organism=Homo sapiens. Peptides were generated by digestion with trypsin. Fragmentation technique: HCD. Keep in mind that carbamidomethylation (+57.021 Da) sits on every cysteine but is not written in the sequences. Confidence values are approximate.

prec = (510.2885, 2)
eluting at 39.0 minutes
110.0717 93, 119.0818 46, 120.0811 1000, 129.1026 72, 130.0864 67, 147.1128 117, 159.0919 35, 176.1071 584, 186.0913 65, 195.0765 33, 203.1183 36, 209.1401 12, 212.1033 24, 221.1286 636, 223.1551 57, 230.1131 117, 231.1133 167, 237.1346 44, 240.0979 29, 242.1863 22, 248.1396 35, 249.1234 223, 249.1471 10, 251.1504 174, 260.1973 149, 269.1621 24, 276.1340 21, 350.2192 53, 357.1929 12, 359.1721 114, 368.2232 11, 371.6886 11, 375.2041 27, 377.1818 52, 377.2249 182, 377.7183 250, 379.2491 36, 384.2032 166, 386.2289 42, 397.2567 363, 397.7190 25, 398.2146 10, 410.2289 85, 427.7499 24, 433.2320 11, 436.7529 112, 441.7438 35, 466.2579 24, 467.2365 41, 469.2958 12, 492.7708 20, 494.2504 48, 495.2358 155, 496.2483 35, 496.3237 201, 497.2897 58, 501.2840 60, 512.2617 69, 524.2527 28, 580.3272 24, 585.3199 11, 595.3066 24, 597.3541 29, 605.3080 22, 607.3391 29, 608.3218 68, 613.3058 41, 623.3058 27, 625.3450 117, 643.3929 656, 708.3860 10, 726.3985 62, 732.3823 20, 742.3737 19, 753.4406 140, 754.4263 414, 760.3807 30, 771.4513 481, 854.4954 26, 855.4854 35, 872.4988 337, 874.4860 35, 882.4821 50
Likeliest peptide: FTQFVHLK
Conf.: 99%
Mods: none; Calculated mass: 1018.5600 Da; Error: +2.4 ppm; Backbone bonds with an ion: 7 of 7; From protein: PR domain zinc finger protein 1 (PRDM1, O75626); Protein's organism: Homo sapiens; Measured neutral mass: 1018.562 Da; Order not shown by the fragments: none
Identified fragments: 110.0717 is Imm-H, 120.0811 is Imm-F, 129.1026 is y(1)-H2O, 130.0864 is y(1)-NH3, 147.1128 is y(1), 209.1401 is internal-VH-CO, 212.1033 is internal-TQ-H2O, 221.1286 is a(2), 223.1551 is internal-HL-CO, 230.1131 is internal-TQ, 231.1133 is b(2)-H2O, 237.1346 is internal-VH, 242.1863 is y(2)-H2O, 248.1396 is internal-QF-CO, 249.1234 is b(2), 251.1504 is internal-HL, 260.1973 is y(2), 276.1340 is internal-QF, 350.2192 is internal-VHL, 359.1721 is b(3)-H2O, 371.6886 is b(6)-H2O++, 375.2041 is internal-QFV, 377.1818 is b(3), 377.7183 is y(6)-NH3++, 384.2032 is internal-FVH, 386.2289 is y(6)++, 397.2567 is y(3), 427.7499 is y(7)-H2O++, 436.7529 is y(7)++, 496.3237 is y(4), 497.2897 is internal-FVHL, 501.2840 is p-H2O++, 512.2617 is internal-QFVH, 524.2527 is b(4), 605.3080 is b(5)-H2O, 643.3929 is y(5), 732.3823 is a(6), 742.3737 is b(6)-H2O, 754.4263 is y(6)-NH3, 760.3807 is b(6), 771.4513 is y(6), 854.4954 is y(7)-H2O, 872.4988 is y(7)